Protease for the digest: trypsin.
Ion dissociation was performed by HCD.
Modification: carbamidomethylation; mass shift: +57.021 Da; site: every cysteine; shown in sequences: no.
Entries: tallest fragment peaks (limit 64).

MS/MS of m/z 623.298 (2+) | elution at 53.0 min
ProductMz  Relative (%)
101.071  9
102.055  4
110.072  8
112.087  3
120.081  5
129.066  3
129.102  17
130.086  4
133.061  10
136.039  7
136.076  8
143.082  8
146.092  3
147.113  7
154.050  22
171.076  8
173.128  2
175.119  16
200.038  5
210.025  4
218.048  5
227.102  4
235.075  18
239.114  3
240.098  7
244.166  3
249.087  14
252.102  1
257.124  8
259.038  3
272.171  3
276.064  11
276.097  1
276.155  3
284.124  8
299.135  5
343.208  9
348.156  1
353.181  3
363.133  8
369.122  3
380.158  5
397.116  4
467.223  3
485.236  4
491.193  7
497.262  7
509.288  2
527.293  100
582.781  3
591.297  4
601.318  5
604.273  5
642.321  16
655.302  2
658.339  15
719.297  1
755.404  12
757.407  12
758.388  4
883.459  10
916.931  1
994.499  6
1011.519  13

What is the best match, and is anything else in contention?
SM[+15.9949]QQLDPSPAR
Certainty: 99%
Next best: n/a

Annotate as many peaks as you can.
527.293 is y5+, 235.075 is b2+, 175.119 is y1+, 642.321 is y6+, 1011.519 is y9+, 755.404 is y7+, 883.459 is y8+, 343.208 is y3+, 101.071 is immonium Q, 363.133 is b3+, 257.124 is internal QQ, 171.076 is b2-CH4SO+, 491.193 is b4+, 497.262 is y9-H2O++, 994.499 is y9-NH3+, 299.135 is b3-CH4SO+, 604.273 is b5+, 591.297 is parent-CH4SO++, 485.236 is internal QQLD, 353.181 is internal PSPA, 112.087 is immonium R-NH3, 655.302 is b6-CH4SO+, 719.297 is b6+

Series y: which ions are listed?
y1, y3, y5, y6, y7, y8 and y9.

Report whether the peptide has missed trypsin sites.
None were missed.

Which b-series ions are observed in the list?
b2, b3, b4, b5 and b6.